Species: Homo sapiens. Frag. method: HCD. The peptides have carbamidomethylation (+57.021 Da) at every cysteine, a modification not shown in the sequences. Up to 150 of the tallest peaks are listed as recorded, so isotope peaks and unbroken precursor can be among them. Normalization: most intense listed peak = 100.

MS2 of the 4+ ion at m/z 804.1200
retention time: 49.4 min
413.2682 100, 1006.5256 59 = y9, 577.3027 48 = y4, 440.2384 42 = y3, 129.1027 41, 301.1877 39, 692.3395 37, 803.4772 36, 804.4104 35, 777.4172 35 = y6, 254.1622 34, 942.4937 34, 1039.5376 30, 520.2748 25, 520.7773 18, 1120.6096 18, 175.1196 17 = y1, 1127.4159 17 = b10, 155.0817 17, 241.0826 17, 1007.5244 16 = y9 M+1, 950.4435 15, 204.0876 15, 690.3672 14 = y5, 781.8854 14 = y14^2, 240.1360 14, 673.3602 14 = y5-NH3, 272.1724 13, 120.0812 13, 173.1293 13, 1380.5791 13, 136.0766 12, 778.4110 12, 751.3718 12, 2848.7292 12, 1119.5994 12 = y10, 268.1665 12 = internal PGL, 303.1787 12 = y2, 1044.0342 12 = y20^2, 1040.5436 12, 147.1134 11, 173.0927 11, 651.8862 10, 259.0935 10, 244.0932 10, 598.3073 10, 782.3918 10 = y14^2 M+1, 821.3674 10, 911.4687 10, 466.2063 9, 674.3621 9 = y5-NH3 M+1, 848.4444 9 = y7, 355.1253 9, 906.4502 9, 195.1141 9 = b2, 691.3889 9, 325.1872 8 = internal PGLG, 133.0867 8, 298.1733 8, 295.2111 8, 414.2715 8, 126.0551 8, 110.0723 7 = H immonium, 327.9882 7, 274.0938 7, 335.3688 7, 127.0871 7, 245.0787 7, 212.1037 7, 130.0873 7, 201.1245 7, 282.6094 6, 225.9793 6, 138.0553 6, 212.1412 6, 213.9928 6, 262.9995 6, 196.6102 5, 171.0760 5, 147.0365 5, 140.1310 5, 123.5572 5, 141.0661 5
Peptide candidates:
#1 PPEDEEEEGDPGLGTVEDQALGTASLHHQR, 90%
Mods: none
Chemical formula: C133H205N39O54
Error: +0.5 ppm
Bond coverage: 12 of 29
From protein: Potassium voltage-gated channel subfamily A member 5 (KCNA5, P22460)
Observed mass: 3212.451 Da
Order taken from the database: E3-D10, P11-V16, E17-A20, G22-T23